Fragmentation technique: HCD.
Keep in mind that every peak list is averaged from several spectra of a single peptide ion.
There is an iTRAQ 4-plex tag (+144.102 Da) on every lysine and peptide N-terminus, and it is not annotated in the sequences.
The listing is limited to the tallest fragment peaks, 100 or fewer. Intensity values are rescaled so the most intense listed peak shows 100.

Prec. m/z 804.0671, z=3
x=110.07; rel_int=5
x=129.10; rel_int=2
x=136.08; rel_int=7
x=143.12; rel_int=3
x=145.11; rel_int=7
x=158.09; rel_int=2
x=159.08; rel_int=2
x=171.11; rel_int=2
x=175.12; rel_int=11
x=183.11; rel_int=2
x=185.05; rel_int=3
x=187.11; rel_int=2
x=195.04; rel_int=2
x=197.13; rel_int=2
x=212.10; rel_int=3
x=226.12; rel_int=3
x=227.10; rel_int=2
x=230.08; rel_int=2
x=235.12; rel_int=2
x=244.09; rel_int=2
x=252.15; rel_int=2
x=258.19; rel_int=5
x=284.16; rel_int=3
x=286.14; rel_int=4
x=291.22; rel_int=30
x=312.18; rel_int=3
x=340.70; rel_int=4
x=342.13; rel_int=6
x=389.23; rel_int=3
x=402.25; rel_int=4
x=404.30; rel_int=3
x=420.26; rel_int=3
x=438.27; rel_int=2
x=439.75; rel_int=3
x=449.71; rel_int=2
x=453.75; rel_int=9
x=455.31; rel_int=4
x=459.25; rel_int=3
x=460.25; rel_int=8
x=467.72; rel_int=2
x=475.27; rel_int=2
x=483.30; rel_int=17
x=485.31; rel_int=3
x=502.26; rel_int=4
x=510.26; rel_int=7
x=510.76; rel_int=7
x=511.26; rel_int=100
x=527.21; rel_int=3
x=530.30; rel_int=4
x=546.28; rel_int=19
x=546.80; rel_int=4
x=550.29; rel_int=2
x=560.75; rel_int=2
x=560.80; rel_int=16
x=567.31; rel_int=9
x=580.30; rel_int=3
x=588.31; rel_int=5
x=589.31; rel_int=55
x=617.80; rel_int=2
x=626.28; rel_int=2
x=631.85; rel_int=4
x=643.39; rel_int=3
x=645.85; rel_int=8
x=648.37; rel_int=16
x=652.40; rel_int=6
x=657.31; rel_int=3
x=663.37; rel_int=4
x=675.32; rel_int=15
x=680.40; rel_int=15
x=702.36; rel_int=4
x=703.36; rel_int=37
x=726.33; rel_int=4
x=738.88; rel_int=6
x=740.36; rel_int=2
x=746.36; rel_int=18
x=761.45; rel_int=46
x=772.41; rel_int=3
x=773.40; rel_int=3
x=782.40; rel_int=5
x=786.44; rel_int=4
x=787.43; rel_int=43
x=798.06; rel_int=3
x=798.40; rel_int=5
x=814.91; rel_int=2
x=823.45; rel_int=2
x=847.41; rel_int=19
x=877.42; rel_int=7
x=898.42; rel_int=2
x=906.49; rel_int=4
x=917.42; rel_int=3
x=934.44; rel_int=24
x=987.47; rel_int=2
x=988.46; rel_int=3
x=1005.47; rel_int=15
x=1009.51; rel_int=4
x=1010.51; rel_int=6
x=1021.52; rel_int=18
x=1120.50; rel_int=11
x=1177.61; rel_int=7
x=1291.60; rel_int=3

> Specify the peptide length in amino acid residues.
A total of 20 residues.

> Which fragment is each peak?
110.07 = Imm-H; 143.12 = int GL-28; 145.11 = intact tag; 158.09 = y1-17; 159.08 = int AS; 171.11 = int GL; 175.12 = y1; 227.10 = int PE; 284.16 = b3^2+; 286.14 = int GLD; 312.18 = y2; 340.70 = b4^2+; 342.13 = int PED; 389.23 = b5^2+; 420.26 = b2-18; 438.27 = b2; 453.75 = b6^2+; 459.25 = y3; 467.72 = y8^2+; 502.26 = b7-18^2+; 511.26 = b7^2+; 546.28 = y4; 550.29 = b3-17; 560.75 = y10^2+; 560.80 = b8^2+; 567.31 = b3; 580.30 = b9-18^2+; 589.31 = b9^2+; 645.85 = b10^2+; 652.40 = a4; 657.31 = y5-18; 663.37 = b4-17; 675.32 = y5; 680.40 = b4; 703.36 = b11^2+; 738.88 = b12^2+; 746.36 = y6; 773.40 = b13-18^2+; 782.40 = b13^2+; 798.06 = prec-18^3+; 798.40 = prec-18^3+ iso1; 847.41 = y7; 906.49 = b6; 934.44 = y8; 987.47 = y9-18; 988.46 = y9-18 iso1; 1005.47 = y9; 1021.52 = b7; 1120.50 = y10; 1177.61 = b9

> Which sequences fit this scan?
HRELPEDVGLDASTAESFHR
Probability correct: 0.99